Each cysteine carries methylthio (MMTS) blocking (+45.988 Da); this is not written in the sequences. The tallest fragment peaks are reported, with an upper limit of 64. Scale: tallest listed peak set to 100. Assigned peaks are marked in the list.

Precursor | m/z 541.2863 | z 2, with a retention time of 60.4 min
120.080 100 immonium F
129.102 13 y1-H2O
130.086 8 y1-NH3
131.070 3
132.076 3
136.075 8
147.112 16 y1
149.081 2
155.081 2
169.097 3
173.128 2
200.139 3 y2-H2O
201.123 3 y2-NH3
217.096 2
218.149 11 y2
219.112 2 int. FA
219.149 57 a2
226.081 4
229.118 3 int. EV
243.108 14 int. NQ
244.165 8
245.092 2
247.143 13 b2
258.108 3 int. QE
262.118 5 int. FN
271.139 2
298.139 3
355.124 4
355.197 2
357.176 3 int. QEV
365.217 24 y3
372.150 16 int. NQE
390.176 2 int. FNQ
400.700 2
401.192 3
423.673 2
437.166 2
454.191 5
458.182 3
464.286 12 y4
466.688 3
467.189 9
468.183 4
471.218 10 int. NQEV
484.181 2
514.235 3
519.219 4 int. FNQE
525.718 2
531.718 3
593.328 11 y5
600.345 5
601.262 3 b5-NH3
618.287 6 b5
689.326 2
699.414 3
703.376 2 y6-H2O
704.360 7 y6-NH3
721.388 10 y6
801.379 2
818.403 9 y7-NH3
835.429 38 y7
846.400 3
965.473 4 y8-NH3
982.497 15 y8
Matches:
1) VFNQEVFAK, 0.99
PTMs: none | Mass error: -2.2 ppm | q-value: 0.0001 | Stretches of unproven order: none

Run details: Species sampled: Marchantia polymorpha. The protein sample was treated with trypsin for digestion. Spectra were recorded on Orbitrap Exploris 480 using HCD fragmentation.